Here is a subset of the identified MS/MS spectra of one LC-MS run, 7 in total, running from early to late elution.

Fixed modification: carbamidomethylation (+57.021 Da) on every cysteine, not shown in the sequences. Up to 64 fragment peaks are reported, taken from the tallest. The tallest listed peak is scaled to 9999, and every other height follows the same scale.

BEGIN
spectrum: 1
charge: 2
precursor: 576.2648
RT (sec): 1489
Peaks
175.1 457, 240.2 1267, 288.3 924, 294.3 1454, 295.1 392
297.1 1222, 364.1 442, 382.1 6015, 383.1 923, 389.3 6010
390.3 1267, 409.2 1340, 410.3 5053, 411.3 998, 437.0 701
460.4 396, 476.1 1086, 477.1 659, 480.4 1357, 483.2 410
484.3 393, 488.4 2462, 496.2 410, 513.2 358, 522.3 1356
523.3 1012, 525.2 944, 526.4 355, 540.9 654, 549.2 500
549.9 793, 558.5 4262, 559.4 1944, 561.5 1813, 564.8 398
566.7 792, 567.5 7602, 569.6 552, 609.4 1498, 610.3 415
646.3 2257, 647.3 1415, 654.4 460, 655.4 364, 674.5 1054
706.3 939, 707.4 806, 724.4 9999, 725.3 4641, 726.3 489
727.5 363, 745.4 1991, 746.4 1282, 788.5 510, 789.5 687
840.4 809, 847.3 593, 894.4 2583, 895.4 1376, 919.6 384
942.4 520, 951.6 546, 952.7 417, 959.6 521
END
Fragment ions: {"y2": 294.3, "y3": 409.2, "y4": 480.4, "y5": 609.4, "y6": 724.4, "y8": 894.4, "y6-H2O": 706.3, "b2-H2O": 240.2, "b3-H2O": 297.1, "b4-H2O": 410.3, "b5-H2O": 525.2, "b6-H2O": 654.4, "b8-H2O": 840.4, "precursor-H2O^2": 567.5, "y5 M+1": 610.3, "y6 M+1": 725.3, "y8 M+1": 895.4}
Peptide candidates:
1. EQGIDEADFK (confidence 99%)
Mods: none
Elemental formula: C49H74N12O20
Error: +0.7 ppm

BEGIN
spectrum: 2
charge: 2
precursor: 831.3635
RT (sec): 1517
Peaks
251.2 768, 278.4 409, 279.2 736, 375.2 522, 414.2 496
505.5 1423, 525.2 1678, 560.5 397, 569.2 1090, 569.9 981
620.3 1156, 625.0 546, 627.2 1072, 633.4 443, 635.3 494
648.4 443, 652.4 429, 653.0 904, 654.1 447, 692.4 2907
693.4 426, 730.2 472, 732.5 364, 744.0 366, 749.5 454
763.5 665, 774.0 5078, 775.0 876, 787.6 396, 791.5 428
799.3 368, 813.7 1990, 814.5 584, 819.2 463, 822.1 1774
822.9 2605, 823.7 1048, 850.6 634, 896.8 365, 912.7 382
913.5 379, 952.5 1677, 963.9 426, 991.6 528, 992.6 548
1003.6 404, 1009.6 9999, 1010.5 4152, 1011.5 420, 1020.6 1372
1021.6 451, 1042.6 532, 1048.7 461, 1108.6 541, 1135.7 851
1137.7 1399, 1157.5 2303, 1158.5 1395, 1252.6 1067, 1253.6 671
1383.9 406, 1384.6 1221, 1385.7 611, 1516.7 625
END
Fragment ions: {"y5": 620.3, "y6^2": 375.2, "y8": 1009.6, "y9": 1137.7, "y9^2": 569.2, "y10": 1252.6, "y10^2": 627.2, "y11^2": 692.4, "y12^2": 774.0, "b2": 279.2, "b4": 525.2, "b8": 1042.6, "b9": 1157.5, "b11": 1384.6, "y8-H2O": 991.6, "b5-H2O": 635.3, "a2": 251.2, "y4 or y8^2": 505.5, "y8 M+1": 1010.5, "b9 M+1": 1158.5, "y10 M+1": 1253.6, "b11 M+1": 1385.7}
Peptide candidates:
1. DYMDKPYEDQVMK (confidence 99%)
Mods: none
Elemental formula: C72H108N16O25S2
Error: +0.7 ppm

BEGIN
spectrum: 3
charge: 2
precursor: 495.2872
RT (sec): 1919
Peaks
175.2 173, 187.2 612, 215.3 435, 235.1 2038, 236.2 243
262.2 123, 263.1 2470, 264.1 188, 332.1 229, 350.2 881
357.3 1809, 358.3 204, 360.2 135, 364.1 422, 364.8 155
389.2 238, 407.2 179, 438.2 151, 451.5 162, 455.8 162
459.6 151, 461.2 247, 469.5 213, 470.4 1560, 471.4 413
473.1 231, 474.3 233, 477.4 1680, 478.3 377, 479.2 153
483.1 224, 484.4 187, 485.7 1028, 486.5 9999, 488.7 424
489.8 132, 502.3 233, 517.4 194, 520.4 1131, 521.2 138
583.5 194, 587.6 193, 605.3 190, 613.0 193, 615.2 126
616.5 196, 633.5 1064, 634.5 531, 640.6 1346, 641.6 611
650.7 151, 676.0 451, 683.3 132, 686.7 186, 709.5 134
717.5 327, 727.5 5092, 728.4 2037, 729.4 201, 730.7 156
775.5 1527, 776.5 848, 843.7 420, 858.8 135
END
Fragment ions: {"y3": 357.3, "y4": 470.4, "y6": 640.6, "y7": 727.5, "b2": 263.1, "b3": 350.2, "b5": 520.4, "b6": 633.5, "b8": 843.7, "b3-H2O": 332.1, "b4-H2O": 389.2, "b5-H2O": 502.3, "a2": 235.1, "precursor-H2O^2": 486.5, "y3 M+1": 358.3, "y4 M+1": 471.4, "b5 M+1": 521.2, "b6 M+1": 634.5, "y6 M+1": 641.6, "y7 M+1": 728.4}
Peptide candidates:
1. DFSGIIPIK (confidence 99%)
Mods: none
Elemental formula: C47H76N10O13
Error: +0.5 ppm
Source protein: Glycosyl transferase family 2 (B2M23_07250, A0AAC9QTE5)
Protein positions: 85-93

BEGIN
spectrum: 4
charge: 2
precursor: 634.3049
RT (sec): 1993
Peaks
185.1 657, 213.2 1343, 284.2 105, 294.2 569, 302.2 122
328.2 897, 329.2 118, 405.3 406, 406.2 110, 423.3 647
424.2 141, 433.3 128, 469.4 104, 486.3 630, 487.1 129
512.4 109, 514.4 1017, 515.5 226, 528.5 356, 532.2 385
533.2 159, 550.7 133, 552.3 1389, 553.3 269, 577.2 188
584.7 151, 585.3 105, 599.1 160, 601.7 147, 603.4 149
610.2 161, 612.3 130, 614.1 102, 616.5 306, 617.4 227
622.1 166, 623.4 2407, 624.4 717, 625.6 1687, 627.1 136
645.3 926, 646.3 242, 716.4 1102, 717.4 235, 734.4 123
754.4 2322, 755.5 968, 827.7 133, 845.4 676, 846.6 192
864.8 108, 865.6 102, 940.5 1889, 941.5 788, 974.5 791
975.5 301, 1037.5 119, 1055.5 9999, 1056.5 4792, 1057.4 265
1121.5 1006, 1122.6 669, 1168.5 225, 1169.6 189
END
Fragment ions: {"y2": 294.2, "y3": 423.3, "y4": 552.3, "y5": 623.4, "y6": 754.4, "y7": 940.5, "y8": 1055.5, "y8^2": 528.5, "y9": 1168.5, "b2": 213.2, "b3": 328.2, "b4": 514.4, "b5": 645.3, "b6": 716.4, "b7": 845.4, "b8": 974.5, "b9": 1121.5, "y3-H2O": 405.3, "a2": 185.1, "a4": 486.3, "precursor-H2O^2": 625.6, "y3 M+1": 424.2, "b4 M+1": 515.5, "y4 M+1": 553.3, "y5 M+1": 624.4, "b5 M+1": 646.3, "b6 M+1": 717.4, "y6 M+1": 755.5, "b7 M+1": 846.6, "y7 M+1": 941.5, "b8 M+1": 975.5, "y8 M+1": 1056.5, "b9 M+1": 1122.6, "y9 M+1": 1169.6}
Peptide candidates:
1. VIDWMAEEFK (confidence 99%)
Mods: none
Elemental formula: C59H86N12O17S
Error: -0.2 ppm
Source protein: Chaperone protein DnaK (dnaK, A0AAC9QTZ0)
Protein positions: 209-218

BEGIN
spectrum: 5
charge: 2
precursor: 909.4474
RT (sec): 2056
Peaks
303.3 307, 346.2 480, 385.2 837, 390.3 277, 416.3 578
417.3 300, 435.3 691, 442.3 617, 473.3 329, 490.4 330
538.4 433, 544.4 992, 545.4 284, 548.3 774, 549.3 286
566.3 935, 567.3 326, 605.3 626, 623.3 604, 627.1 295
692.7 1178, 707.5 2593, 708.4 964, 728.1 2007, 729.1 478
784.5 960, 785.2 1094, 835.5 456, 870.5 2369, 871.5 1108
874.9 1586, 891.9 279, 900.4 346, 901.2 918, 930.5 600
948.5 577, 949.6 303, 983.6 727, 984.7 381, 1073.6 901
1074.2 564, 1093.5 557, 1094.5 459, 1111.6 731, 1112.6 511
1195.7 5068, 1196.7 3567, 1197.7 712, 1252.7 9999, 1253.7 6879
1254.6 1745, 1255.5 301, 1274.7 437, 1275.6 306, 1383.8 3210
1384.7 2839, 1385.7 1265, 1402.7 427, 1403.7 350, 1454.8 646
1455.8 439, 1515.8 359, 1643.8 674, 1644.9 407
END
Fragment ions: {"y2": 303.3, "y3": 416.3, "y4": 544.4, "y5": 707.5, "y6": 870.5, "y7": 983.6, "y9": 1195.7, "y10": 1252.7, "y10^2": 627.1, "y11": 1383.8, "y11^2": 692.7, "y12": 1454.8, "y12^2": 728.1, "y13^2": 784.5, "b4": 435.3, "b5": 566.3, "b6": 623.3, "b8": 835.5, "b9": 948.5, "b10": 1111.6, "b11": 1274.7, "b12": 1402.7, "b13": 1515.8, "b14": 1643.8, "b3-H2O": 346.2, "b5-H2O": 548.3, "b6-H2O": 605.3, "b9-H2O": 930.5, "b10-H2O": 1093.5, "a5": 538.4, "y4 M+1": 545.4, "b5 M+1": 567.3, "y5 M+1": 708.4, "y6 M+1": 871.5, "b9 M+1": 949.6, "y7 M+1": 984.7, "b10-H2O M+1": 1094.5, "b10 M+1": 1112.6, "y9 M+1": 1196.7, "y10 M+1": 1253.7, "b11 M+1": 1275.6, "b12 M+1": 1403.7, "y12 M+1": 1455.8, "b14 M+1": 1644.9}
Peptide candidates:
1. YSLAMGPDLYYQLQR (confidence 99%)
Mods: none
Elemental formula: C83H124N20O24S
Error: -0.9 ppm

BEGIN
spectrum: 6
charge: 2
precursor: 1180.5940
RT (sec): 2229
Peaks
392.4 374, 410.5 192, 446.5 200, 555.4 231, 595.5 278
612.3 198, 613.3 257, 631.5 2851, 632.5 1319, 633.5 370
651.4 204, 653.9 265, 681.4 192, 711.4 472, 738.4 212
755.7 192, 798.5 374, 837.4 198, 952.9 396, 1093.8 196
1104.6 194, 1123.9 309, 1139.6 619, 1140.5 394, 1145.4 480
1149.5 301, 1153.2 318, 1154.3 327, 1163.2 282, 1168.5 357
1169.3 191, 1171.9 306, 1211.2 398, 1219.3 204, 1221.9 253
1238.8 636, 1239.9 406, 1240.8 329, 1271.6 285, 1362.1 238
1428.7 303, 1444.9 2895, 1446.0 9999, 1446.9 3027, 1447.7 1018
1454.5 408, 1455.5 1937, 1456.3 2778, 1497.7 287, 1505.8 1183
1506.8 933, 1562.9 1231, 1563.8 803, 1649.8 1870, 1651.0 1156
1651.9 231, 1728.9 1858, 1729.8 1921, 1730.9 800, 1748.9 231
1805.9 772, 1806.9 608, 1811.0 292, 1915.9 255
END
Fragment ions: {"y3": 392.4, "y10": 1139.6, "y11": 1238.8, "y14": 1505.8, "y16": 1649.8, "y17": 1748.9, "y18": 1805.9, "b6": 555.4, "b8": 711.4, "b9": 798.5, "b14": 1221.9, "b19": 1811.0, "y6-H2O": 631.5, "b10-H2O": 837.4, "b13-H2O": 1104.6, "y15 or b17-H2O": 1562.9, "y6-H2O M+1": 632.5, "y10 M+1": 1140.5, "y11 M+1": 1239.9, "y14 M+1": 1506.8, "y16 M+1": 1651.0, "y18 M+1": 1806.9}
Peptide candidates:
1. GADVLVGVSGPGIVTEEMVASMNK (confidence 90%)
Mods: none
Elemental formula: C100H170N26O35S2
Error: -1.2 ppm

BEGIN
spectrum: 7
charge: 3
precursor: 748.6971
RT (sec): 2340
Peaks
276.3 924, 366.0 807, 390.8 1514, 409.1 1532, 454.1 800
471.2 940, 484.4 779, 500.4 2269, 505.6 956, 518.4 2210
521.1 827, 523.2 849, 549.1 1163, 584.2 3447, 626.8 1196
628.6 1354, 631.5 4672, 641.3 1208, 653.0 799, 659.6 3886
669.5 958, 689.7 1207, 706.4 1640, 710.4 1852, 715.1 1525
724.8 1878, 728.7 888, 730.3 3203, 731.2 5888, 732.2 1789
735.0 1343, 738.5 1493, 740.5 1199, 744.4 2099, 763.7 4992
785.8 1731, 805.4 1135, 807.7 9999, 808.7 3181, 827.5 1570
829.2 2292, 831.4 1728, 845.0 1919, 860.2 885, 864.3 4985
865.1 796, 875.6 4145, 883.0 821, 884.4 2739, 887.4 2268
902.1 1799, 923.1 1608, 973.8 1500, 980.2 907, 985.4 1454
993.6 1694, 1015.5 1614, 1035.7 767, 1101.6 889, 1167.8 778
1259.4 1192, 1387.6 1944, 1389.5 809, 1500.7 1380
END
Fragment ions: {"y2": 276.3, "y4": 518.4, "y5": 631.5, "y6": 744.4, "y9": 1101.6, "y14^2": 831.4, "y15^2": 887.4, "y16^2": 923.1, "b5": 471.2, "b6": 584.2, "b13": 1387.6, "b14": 1500.7, "b15^2": 807.7, "b16^2": 864.3, "b18^2": 985.4, "y4-H2O": 500.4}
Peptide candidates:
1. NGDLAIDEDEAEDLLIEIEK (confidence 90%)
Mods: none
Elemental formula: C95H154N22O40
Error: +0.1 ppm
Source protein: Polyphosphate kinase (ppk, A0ABT5UNV0)
Protein positions: 240-259

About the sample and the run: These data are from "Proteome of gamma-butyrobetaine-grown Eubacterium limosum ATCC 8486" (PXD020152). Organism of origin: Eubacterium limosum. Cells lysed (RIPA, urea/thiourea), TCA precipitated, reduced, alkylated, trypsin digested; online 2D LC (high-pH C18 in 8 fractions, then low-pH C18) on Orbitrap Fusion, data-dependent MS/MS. The sample: strain: ATCC 8486; genome: CP019962.1; material: cells; treatment: gamma-butyrobetaine as growth substrate; dose: 50 mM; medium: defined anaerobic low salt medium. Peptides were generated by digestion with trypsin. The experiment used Orbitrap Fusion as its mass spectrometer. Fragment m/z values are accurate only to about 0.5.